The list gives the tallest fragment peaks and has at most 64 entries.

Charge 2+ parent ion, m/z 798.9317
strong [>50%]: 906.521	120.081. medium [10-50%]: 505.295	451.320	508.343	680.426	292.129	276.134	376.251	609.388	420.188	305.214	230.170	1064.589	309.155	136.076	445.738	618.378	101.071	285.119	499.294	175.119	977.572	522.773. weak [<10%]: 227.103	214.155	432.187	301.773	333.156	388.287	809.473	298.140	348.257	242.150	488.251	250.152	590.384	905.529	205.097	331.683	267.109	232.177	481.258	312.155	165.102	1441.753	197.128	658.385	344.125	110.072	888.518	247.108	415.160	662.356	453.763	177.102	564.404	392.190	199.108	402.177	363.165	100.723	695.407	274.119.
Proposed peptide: SGFQISAPEATGK[TMTpro]
Conf.: firm, 99%
Competing matches: nothing close
PTMs: a TMTpro tag on K13 | Calculated mass: 1595.8480 Da | Mass error: +0.5 ppm | Cleavages seen: 9 of 12 | Precursor neutral mass: 1595.849 Da
Ions assigned: 906.521 (y6); 120.081 (F immonium); 451.320 (y1); 508.343 (y2); 680.426 (y4); 292.129 (b3); 276.134 (int(FQ)); 609.388 (y3); 420.188 (b4); 305.214 (whole tag); 1064.589 (y8); 101.071 (Q immonium); 227.103 (int(PE)); 214.155 (int(QI-CO)); 333.156 (int(GFQ)); 809.473 (y5); 298.140 (int(APE)); 242.150 (int(QI)); 205.097 (int(GF)); 888.518 (y6-H2O); 453.763 (y6++); 177.102 (int(GF-CO)); 392.190 (a4); 199.108 (int(PE-CO)); 402.177 (b4-H2O); 274.119 (b3-H2O)

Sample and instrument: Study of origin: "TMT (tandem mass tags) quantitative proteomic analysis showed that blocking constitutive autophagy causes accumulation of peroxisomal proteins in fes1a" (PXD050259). The sample was sourced from Arabidopsis thaliana. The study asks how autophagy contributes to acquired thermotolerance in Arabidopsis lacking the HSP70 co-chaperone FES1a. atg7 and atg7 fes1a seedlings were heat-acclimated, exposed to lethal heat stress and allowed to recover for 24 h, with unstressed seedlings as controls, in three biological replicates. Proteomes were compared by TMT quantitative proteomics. The sample: material: seedlings; medium: MS solid medium. Enzyme used for proteolysis: trypsin. Setup: Q Exactive HF, HCD.